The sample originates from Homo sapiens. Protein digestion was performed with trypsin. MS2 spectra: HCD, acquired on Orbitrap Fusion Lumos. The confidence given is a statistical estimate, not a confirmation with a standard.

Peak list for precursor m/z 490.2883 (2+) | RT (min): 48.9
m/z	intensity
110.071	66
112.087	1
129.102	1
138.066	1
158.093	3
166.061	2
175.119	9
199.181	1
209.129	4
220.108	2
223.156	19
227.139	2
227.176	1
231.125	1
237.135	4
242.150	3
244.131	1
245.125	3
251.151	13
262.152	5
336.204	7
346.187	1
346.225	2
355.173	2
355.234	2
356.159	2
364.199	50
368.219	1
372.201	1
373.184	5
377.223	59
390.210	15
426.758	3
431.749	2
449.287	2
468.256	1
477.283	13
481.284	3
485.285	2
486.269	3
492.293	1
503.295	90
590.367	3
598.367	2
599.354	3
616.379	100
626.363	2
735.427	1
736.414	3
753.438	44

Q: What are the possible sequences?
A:
  [Formyl]-VVHIIQSR: strong

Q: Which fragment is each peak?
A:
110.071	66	imm H
112.087	1	imm R-NH3
129.102	1	unassigned
138.066	1	unassigned
158.093	3	y1-NH3
166.061	2	unassigned
175.119	9	y1
199.181	1	int(II-CO)
209.129	4	b2-H2O
220.108	2	unassigned
223.156	19	int(HI-CO)
227.139	2	b2
227.176	1	int(II)
231.125	1	unassigned
237.135	4	int(VH)
242.150	3	int(IQ)
244.131	1	unassigned
245.125	3	y2-NH3
251.151	13	int(HI)
262.152	5	y2
336.204	7	a3
346.187	1	b3-H2O
346.225	2	unassigned
355.173	2	unassigned
355.234	2	int(IIQ)
356.159	2	unassigned
364.199	50	b3
368.219	1	y6-H2O²⁺
372.201	1	y3-H2O
373.184	5	y3-NH3
377.223	59	y6²⁺
390.210	15	y3
426.758	3	y7²⁺
431.749	2	unassigned
449.287	2	a4
468.256	1	unassigned
477.283	13	b4
481.284	3	parent-H2O²⁺
485.285	2	y4-H2O
486.269	3	y4-NH3
492.293	1	int(HIIQ)
503.295	90	y4
590.367	3	b5
598.367	2	y5-H2O
599.354	3	y5-NH3
616.379	100	y5
626.363	2	unassigned
735.427	1	y6-H2O
736.414	3	y6-NH3
753.438	44	y6

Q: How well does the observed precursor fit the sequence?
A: +1.0 ppm, based on a calculated m/z of 490.2878.

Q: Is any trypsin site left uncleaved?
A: It has none.

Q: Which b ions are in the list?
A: b2, b3, b4 and b5.